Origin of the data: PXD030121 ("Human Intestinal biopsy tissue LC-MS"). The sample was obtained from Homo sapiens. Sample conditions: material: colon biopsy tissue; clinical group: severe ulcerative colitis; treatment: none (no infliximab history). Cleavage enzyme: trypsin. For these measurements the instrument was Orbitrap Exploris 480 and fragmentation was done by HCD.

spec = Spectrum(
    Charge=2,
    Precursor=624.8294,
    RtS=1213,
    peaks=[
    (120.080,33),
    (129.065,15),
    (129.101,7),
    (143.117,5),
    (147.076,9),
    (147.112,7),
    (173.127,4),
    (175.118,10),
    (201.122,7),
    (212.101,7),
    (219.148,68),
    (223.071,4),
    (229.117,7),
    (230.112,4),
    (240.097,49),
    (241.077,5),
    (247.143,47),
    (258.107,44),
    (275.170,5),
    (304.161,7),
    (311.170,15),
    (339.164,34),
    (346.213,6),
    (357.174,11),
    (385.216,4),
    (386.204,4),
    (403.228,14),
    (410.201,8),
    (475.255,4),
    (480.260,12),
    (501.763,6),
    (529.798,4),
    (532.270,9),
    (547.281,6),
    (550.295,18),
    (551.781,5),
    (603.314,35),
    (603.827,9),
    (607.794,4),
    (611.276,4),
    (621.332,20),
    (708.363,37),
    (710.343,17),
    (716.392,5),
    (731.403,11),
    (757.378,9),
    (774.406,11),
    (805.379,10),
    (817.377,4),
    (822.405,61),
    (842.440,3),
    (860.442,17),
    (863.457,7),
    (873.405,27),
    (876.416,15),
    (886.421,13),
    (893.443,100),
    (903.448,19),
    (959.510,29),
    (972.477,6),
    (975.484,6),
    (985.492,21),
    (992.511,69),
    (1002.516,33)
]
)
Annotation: y1 +K (147.112) | y2 +Q (275.170) | y3 +Q (403.228) | y4 +E (532.270) | y5 +A (603.314) | y6 +K[+43.0058] (774.406) | y7 +E (903.448) | y8 +V (1002.516) | y8(2+) (501.763) | b2 +FV (247.143) | b3 +V (346.213) | b4 +E (475.255) | b9(2+) (551.781) | y1-H2O (129.101) | y3-H2O (385.216) | y3-NH3 (386.204) | y6-NH3 (757.378) | y7-NH3 (886.421) | y8-NH3 (985.492) | a2 (219.148) | immonium F (120.080)
Match: FVVEK[+43.0058]AEQQK
How sure: 0.90
Mods: carbamylation on K5
Mass error: -5.4 ppm
Intensity explained: 32%
Cleavages seen: 8 of 9
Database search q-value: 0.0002
Organism: Homo sapiens
Precursor neutral mass: 1247.644 Da
Residues the ladder does not order: F1-V2